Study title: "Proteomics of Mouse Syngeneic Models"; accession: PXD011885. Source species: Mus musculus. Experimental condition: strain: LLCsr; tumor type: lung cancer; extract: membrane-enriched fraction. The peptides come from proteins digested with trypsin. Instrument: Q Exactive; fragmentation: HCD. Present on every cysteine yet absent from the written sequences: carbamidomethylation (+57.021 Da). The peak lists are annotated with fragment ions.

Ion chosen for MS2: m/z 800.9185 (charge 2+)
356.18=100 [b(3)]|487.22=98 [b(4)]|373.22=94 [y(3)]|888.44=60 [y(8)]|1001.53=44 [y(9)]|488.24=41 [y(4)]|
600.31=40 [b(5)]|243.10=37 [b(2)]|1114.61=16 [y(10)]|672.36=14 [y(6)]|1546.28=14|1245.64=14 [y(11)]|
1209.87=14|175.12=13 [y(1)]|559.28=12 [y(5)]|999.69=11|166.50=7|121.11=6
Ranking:
1. (+42.01)-AELMLLSEIADPTR (99%)
Modified residues: acetylation on the N-terminus
Elemental formula: C69H117N17O24S
Intensity explained: 92%
Backbone bonds with an ion: 10 of 13
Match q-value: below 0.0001
Taxon: Mus musculus
Neutral mass: 1599.822 Da
Order not fixed by the main ion series: A1-E2, S7-E8, P12-T13